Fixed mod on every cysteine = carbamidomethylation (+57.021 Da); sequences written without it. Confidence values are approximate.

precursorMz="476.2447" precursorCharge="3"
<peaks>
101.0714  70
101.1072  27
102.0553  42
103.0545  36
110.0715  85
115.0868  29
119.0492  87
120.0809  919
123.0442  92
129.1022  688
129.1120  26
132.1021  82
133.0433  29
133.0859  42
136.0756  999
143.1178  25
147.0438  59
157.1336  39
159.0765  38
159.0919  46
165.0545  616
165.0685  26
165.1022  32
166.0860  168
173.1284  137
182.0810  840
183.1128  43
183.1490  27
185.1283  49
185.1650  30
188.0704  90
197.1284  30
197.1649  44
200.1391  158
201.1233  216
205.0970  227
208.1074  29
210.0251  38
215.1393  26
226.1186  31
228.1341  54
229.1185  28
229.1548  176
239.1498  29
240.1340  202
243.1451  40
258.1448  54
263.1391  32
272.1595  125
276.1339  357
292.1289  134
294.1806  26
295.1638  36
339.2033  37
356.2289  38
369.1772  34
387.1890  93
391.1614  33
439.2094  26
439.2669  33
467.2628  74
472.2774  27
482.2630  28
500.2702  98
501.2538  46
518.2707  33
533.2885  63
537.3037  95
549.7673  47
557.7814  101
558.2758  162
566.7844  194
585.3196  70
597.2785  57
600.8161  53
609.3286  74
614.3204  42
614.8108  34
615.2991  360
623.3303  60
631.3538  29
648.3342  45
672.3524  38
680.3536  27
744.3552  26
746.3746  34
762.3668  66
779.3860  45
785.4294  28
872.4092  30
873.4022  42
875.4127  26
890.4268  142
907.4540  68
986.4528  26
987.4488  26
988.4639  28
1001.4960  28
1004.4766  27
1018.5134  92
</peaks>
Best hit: KEELDFQKNIY (confidence 0.99)
Mods: none
Chemical formula: C65H99N15O21
Calculated mass: 1425.7140 Da
Share of listed intensity explained: 57%
Protein match: Prelamin-A/C (LMNA, P02545)
Residues: 201-211
Specificity: one end was not made by the enzyme
Ion assignments:
101.0714,Imm-Q
101.1072,a1
102.0553,Imm-E
120.0809,Imm-F
136.0756,Imm-Y
182.0810,y1
200.1391,internal NI-CO
201.1233,internal LD-CO
228.1341,internal NI
229.1185,internal LD
240.1340,b2-H2O
243.1451,internal KN
258.1448,b2
276.1339,internal FQ
295.1638,y2
356.2289,internal KNI
369.1772,b3-H2O
387.1890,b3
391.1614,internal DFQ
472.2774,a4
482.2630,b4-H2O
500.2702,b4
501.2538,b8-NH3^2+
518.2707,internal FQKN
537.3037,y4
557.7814,b9-H2O^2+
558.2758,b9-NH3^2+
566.7844,b9^2+
614.3204,b10-H2O^2+
614.8108,b10-NH3^2+
615.2991,b5
623.3303,b10^2+
648.3342,y5-NH3
744.3552,b6-H2O
762.3668,b6
872.4092,b7-H2O
873.4022,b7-NH3
890.4268,b7
1001.4960,b8-NH3
1018.5134,b8

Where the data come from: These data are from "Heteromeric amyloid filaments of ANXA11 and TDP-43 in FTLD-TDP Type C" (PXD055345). Taxon: Homo sapiens. Recorded for this sample: material: prefrontal cortex, sarkosyl-insoluble filament extract; clinical group: FTLD-TDP type C; extract: sarkosyl-insoluble, chymotrypsin digest; fraction: 2. The peptides come from proteins digested with chymotrypsin. Spectra were acquired by HCD fragmentation; the instrument was Q Exactive Plus.